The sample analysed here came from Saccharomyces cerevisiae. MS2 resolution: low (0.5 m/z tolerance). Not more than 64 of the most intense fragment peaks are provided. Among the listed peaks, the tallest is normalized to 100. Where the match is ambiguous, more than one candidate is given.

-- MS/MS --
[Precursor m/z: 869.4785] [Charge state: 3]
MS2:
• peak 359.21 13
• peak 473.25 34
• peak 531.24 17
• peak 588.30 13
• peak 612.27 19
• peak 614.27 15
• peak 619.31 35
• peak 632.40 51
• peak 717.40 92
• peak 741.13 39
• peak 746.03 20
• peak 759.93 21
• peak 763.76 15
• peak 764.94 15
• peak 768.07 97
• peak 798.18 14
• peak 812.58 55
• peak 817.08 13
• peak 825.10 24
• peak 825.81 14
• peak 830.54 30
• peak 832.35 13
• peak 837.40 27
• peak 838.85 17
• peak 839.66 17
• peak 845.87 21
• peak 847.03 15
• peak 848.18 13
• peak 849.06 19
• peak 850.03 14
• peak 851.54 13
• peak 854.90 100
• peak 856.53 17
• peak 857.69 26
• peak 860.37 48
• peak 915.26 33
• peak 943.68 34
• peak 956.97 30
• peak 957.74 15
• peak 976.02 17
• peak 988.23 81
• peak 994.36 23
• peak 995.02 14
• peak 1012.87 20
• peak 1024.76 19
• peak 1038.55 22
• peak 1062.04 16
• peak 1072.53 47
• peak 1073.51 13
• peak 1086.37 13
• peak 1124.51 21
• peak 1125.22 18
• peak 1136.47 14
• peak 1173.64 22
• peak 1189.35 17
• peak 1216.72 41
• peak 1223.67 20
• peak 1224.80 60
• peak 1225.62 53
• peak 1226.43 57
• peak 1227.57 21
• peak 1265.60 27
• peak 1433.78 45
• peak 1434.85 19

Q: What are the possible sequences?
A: (tmt)-EATTPTIETPISC(cam)K(tmt)PSLFR (99%)

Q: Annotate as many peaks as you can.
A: y_5 (619.31), y_7 (1136.47), y_8 (1223.67), y_10 (1433.78), y_10^2+ (717.40), y_11^2+ (768.07), y_12^2+ (832.35), y_15^2+ (988.23), y_16^2+ (1038.55), y_18^2+ (1124.51), b_1 (359.21), b_3 (531.24), b_4 (632.40), b_6 (830.54), b_7 (943.68), b_8 (1072.53), b_9 (1173.64), b_14^2+ (995.02), b_18^2+ (1216.72), b_4-H2O (614.27), b_8 13C (1073.51), y_10 13C (1434.85)

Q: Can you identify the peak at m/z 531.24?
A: The annotation at m/z 531.24 is b_3, which stands for the first 3 residues (EAT), charge 1+.